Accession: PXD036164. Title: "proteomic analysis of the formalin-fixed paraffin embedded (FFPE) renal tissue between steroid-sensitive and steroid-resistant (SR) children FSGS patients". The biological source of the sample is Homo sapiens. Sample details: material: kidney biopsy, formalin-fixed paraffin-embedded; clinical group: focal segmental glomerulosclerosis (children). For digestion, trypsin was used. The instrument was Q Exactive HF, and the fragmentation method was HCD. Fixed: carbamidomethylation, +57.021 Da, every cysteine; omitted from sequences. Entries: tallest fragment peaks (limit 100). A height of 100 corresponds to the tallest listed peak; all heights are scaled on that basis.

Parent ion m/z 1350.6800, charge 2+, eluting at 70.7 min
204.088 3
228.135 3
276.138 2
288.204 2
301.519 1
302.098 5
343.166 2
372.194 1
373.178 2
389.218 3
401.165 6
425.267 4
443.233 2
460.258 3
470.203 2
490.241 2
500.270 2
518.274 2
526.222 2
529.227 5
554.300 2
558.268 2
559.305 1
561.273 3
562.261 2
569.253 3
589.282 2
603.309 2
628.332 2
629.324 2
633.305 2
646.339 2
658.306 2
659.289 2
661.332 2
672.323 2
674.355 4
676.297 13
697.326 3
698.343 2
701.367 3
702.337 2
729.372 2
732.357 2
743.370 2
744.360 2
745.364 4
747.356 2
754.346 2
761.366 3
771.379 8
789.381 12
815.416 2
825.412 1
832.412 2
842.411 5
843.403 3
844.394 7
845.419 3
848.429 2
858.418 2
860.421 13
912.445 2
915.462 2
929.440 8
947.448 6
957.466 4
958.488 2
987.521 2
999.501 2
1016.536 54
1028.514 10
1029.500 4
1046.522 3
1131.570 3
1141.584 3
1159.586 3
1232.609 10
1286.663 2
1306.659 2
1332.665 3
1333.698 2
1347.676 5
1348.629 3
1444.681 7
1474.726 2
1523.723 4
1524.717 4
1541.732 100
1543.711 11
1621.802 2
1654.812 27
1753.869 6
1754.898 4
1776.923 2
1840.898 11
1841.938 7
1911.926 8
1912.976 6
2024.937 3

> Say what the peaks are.
228.135: int(VQ)
288.204: y2
302.098: b3
389.218: int(QFL)
401.165: b4
425.267: y3
460.258: int(QFLA)
529.227: b5
554.300: y4
676.297: b6
701.367: y5
771.379: y13^2
789.381: b7
842.411: b8-18
843.403: b8-17
848.429: y6
860.421: b8
912.445: y16-17^2
929.440: b9-18
947.448: b9
999.501: y8-17
1016.536: y8
1028.514: b10-18
1029.500: b10-17
1046.522: b10
1131.570: y9
1141.584: b11-18
1159.586: b11
1232.609: y10
1444.681: y12
1523.723: y13-18
1524.717: y13-17
1541.732: y13
1654.812: y14
1753.869: y15
1840.898: y16
1911.926: y17

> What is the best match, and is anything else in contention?
1) DADVQFLASVLPPDTDPAFFEHLR (0.99)

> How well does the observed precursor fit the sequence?
Expected m/z 1350.6688; deviation +8.3 ppm.